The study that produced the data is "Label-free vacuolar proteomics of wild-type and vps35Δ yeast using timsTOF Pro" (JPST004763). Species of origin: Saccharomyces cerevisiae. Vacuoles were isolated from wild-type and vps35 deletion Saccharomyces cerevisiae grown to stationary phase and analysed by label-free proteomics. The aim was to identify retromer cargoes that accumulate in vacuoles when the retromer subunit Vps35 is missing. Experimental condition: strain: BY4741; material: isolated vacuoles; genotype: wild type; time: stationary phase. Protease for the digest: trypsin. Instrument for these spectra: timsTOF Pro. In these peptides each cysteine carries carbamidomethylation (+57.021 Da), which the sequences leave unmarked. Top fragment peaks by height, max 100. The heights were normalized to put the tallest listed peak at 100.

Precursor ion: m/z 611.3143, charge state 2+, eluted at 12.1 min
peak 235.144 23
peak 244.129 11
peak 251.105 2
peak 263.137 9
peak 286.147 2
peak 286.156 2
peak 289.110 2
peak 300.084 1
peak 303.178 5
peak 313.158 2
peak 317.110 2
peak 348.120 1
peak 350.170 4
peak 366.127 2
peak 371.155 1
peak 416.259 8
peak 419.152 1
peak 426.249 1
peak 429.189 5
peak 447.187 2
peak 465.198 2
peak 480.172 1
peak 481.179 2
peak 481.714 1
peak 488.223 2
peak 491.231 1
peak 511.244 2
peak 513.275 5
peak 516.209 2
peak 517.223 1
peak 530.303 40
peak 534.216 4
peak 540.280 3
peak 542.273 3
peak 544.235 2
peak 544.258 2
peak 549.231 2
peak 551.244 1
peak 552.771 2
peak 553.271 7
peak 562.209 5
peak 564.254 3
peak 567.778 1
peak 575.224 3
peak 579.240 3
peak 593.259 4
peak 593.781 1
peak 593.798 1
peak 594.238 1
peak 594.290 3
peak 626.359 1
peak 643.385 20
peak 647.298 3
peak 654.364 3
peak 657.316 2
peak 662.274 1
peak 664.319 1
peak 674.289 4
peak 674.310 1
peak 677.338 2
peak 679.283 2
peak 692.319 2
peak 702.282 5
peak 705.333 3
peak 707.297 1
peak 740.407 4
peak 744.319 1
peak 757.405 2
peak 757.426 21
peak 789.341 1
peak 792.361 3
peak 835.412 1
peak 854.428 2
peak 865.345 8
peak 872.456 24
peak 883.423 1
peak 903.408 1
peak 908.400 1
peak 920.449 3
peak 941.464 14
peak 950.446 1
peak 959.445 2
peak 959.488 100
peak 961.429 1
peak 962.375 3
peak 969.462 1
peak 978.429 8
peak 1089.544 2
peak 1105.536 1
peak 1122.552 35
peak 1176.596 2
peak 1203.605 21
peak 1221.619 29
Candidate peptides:
1. VYWEDIAGLR, 0.60
What each peak is:
235.144 a2
263.137 b2
416.259 y4
552.771 y9-H2O(2+)
553.271 y9-NH3(2+)
626.359 y6-H2O
959.488 y8
1105.536 y9-NH3
1122.552 y9
1221.619 precursor